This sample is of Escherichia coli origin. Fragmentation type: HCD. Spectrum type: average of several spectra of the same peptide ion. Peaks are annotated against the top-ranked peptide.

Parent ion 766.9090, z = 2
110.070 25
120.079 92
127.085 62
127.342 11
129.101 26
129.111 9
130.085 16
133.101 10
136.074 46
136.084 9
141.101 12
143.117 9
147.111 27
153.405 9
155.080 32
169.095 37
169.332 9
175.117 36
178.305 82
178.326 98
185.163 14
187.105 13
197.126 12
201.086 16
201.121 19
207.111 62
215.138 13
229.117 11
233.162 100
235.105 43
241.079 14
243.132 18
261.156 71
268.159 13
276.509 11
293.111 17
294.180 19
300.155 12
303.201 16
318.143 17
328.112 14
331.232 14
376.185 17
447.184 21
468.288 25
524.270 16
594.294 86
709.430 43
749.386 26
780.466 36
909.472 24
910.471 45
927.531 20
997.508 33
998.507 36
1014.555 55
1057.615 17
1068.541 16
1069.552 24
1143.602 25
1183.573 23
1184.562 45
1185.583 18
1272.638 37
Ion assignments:
  233.162 a2
  120.079 F immonium
  261.156 b2
  1014.555 y10
  1184.562 b11-H2O
  709.430 y7
  1272.638 y12
  780.466 y8
  147.111 y1
  129.101 y1-H2O
  110.070 H immonium
  468.288 y4
  1143.602 y11
  927.531 y9
  1185.583 b11-H2O isotope
  130.085 y1-NH3
  331.232 y3
Suggested sequence: FLEESFAAGLHALK
Reliability: almost certain
Protein match: Phosphoserine aminotransferase (serC, P23721)
Location: 313-326
Species: Escherichia coli
Residues the ladder does not order: F1-L2, A8-L10, A12-L13